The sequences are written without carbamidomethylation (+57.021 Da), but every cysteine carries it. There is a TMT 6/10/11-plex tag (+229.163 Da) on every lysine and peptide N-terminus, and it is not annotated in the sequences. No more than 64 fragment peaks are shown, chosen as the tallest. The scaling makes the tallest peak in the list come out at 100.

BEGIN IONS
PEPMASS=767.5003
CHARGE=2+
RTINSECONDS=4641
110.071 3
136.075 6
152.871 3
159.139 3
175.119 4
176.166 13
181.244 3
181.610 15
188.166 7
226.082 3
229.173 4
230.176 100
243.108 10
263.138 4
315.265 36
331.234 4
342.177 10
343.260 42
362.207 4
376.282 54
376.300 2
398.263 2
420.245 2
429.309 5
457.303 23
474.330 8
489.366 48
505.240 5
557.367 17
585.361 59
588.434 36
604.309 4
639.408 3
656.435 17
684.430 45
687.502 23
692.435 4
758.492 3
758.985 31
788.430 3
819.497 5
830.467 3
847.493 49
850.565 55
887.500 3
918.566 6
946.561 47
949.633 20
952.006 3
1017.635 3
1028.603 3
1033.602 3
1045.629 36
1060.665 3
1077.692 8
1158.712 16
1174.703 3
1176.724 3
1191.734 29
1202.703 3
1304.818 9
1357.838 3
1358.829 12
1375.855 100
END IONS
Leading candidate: INQVYVVLK (confidence 0.99)
Modifications: only the fixed ones
Monoisotopic mass: 1532.9696 Da
Bond coverage: 8 of 8
Protein: Ribosome hibernation promoting factor (hpf, P0AFX2)
Location: 34-42
Neutral mass: 1532.986 Da
Peak annotations:
- Y immonium, 136.075
- internal-NQ, 243.108
- internal-VY, 263.138
- a1, 315.265
- internal-NQV, 342.177
- b1, 343.260
- internal-VYV, 362.207
- y1, 376.282
- a2, 429.309
- b2, 457.303
- y2, 489.366
- internal-NQVY, 505.240
- a3, 557.367
- b3, 585.361
- y3, 588.434
- a4, 656.435
- b4, 684.430
- y4, 687.502
- precursor-H2O²⁺, 758.492
- precursor-NH3²⁺, 758.985
- a5, 819.497
- b5-NH3, 830.467
- b5, 847.493
- y5, 850.565
- a6, 918.566
- b6, 946.561
- y6, 949.633
- a7, 1017.635
- b7-NH3, 1028.603
- b7, 1045.629
- y7-NH3, 1060.665
- y7, 1077.692
- b8, 1158.712
- y8-NH3, 1174.703
- y8, 1191.734

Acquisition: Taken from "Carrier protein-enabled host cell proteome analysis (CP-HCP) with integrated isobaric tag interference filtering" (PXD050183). Source species: Escherichia coli. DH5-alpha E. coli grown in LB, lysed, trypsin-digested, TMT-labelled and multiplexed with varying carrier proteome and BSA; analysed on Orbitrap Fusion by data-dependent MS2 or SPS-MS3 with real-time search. The sample: strain: DH5-alpha; material: cell lysate digest; medium: LB broth. Proteins were digested with trypsin. For these measurements the instrument was Orbitrap Fusion and fragmentation was done by HCD.